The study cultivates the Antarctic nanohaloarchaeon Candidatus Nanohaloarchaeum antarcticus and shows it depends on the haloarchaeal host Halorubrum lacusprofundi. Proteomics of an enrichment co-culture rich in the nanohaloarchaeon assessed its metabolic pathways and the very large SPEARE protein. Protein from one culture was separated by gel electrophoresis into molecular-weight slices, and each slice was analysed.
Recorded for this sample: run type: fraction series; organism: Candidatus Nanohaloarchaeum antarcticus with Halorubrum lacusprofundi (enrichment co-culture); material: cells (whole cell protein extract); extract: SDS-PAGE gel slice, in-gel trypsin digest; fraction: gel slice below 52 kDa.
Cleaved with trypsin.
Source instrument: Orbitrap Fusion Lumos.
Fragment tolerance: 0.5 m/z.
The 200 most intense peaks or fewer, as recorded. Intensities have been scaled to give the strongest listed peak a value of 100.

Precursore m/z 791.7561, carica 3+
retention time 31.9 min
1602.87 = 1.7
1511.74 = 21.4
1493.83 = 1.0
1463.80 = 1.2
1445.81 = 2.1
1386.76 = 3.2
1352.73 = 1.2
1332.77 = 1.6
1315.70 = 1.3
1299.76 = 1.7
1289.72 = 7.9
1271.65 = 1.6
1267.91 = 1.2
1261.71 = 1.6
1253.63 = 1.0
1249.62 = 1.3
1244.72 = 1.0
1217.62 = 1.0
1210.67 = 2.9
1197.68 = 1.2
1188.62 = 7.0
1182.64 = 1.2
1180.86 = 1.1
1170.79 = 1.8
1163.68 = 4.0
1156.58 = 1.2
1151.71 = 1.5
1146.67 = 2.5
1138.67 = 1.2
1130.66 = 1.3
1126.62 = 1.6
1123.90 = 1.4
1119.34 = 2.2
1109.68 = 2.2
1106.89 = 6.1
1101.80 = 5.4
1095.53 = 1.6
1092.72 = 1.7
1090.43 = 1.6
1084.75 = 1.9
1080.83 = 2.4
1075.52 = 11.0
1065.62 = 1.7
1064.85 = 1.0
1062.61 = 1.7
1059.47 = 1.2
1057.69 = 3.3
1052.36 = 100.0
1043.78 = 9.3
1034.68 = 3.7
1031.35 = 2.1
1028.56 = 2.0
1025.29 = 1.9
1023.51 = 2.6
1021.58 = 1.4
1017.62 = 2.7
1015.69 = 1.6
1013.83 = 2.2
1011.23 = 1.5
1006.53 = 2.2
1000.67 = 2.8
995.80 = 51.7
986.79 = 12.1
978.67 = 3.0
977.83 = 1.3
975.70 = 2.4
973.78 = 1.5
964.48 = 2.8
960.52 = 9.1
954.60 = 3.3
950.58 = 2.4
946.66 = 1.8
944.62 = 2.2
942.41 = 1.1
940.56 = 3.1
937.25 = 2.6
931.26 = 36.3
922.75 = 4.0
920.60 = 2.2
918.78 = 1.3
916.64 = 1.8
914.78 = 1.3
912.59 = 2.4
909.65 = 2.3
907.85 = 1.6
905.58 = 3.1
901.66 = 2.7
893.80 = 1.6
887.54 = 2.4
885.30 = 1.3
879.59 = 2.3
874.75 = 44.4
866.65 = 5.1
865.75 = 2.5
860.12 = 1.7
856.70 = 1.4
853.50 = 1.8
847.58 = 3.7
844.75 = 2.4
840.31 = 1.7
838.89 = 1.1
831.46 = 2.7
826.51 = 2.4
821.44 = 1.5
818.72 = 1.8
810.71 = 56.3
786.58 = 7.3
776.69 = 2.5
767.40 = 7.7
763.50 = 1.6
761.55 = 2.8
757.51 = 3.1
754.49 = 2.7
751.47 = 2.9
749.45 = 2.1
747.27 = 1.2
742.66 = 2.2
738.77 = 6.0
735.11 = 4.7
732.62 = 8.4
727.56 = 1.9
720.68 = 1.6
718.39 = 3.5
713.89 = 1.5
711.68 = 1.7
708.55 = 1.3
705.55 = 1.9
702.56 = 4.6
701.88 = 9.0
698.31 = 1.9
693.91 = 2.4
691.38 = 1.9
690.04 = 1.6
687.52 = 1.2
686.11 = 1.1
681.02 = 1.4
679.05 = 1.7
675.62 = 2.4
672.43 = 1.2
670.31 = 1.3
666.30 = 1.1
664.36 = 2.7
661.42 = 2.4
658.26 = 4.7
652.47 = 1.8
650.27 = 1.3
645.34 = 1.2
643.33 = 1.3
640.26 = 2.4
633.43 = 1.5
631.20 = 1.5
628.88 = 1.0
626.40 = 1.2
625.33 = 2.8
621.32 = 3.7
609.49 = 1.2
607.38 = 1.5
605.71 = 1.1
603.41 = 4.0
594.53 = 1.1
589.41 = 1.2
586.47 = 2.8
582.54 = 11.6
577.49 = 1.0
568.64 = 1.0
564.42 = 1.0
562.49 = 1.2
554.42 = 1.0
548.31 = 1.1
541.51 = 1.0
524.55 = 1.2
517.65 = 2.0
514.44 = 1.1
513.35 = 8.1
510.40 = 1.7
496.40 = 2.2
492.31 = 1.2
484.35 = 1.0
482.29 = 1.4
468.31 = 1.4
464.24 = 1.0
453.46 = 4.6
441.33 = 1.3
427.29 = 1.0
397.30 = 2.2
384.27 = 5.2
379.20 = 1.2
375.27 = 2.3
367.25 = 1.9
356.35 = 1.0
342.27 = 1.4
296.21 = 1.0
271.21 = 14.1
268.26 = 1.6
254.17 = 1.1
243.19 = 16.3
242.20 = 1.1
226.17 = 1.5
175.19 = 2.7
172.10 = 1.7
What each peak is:
y1 +R 175.19
y5 586.47
y6 +R 742.66
y7 +Y 905.58
y9 +EE 1163.68
y9^2 582.54
y11^2 +AD 675.62
y12^2 +N 732.62
y14^2 +GV 810.71
y15^2 +K 874.75
y16^2 +I 931.26
y17^2 +E 995.80
y18^2 +L 1052.36
y18^3 701.88
y19^2 +V 1101.80
b2 +(+57.02)-NV 271.21
b4 +LE 513.35
b6 +IK 754.49
b11 1210.67
b18^2 1043.78
y7-18 887.54
y8-17 1017.62
y9-17 1146.67
a2 243.19
y17-18^2 or b17^2 986.79
b4 M+1 514.44
Candidate: (+57.02)-NVLEIKGVNADEEYRGQLLR, 75%
Measured neutral mass: 2372.246 Da